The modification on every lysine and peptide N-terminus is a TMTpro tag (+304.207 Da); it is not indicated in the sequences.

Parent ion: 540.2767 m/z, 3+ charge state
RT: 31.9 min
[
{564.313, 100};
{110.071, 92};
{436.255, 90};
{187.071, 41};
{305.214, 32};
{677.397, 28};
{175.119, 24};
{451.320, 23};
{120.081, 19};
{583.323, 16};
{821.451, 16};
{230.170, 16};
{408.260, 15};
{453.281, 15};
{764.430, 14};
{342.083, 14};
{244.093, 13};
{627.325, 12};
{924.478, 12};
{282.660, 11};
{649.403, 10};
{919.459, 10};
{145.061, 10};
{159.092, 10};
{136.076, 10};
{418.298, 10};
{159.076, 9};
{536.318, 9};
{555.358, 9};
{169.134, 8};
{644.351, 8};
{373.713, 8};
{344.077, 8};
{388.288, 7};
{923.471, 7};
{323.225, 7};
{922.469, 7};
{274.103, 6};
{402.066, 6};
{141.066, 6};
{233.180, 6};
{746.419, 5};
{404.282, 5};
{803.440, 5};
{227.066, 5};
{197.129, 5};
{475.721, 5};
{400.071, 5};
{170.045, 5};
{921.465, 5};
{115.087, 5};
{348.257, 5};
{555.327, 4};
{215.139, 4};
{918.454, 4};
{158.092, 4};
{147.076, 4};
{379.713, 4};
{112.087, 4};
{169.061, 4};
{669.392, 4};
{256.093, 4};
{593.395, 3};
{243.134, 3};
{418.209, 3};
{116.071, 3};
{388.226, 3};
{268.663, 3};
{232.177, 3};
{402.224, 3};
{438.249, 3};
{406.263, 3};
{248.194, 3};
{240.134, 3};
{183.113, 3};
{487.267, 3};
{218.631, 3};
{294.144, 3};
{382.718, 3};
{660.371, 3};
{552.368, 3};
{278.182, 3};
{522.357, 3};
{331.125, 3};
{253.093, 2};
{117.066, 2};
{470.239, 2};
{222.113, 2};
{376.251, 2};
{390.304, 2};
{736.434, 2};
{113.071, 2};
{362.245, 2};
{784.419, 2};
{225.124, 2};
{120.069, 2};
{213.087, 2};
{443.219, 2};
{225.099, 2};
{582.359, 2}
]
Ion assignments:
- 451.320: y1 +K
- 582.359: y2 +M
- 669.392: y3 +S
- 784.419: y4 +D
- 436.255: b1 +M
- 583.323: b2 +F
- 418.209: b4++ +HD
- 475.721: b5++ +D
- 408.260: a1
- 555.327: a2
- 110.071: H immonium
- 120.081: F immonium
- 305.214: intact tag
Rank 1: MFHDDSMK
Est. probability: 0.99
Calculated monoisotopic mass: 1617.8140 Da; Matched intensity: 32%; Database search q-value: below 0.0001; Stretches of unproven order: H3-D4

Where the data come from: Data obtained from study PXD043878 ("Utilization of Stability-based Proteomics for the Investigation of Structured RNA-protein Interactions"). Species of origin: Homo sapiens. Conditions of this sample: strain: LNCaP; material: nuclear lysate. Digestion was done with trypsin. Fragment spectra were generated by HCD and measured on Orbitrap Exploris 480.